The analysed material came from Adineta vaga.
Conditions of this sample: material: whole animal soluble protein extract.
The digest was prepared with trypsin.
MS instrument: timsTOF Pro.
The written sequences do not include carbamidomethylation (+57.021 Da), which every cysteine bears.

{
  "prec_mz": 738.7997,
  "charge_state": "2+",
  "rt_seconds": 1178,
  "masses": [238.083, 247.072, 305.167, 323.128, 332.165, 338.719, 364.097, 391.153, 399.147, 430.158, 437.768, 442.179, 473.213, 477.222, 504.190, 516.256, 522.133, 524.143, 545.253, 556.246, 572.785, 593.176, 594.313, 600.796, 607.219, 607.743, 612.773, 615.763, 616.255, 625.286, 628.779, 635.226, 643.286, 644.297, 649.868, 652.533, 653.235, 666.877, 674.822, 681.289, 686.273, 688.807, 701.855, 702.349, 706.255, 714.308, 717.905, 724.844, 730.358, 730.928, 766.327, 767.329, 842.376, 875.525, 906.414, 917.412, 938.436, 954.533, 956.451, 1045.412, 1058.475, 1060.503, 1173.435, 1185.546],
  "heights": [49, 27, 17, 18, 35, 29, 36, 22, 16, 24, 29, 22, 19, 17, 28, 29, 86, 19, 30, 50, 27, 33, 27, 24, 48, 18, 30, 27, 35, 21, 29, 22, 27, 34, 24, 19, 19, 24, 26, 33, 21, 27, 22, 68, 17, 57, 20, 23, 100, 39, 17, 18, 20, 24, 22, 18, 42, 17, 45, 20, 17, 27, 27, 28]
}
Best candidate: DMCDLQASHDER (99%)
Theoretical neutral mass: 1475.5769 Da | Matched intensity: 25%
Peak labels: y4 = 556.246, y5 = 643.286, y6 = 714.308, y7 = 842.376, y10++ = 615.763, y11++ = 681.289, b2 = 247.072, b4 = 522.133, b5 = 635.226, b10 = 1173.435, y8-NH3 = 938.436, a5 = 607.219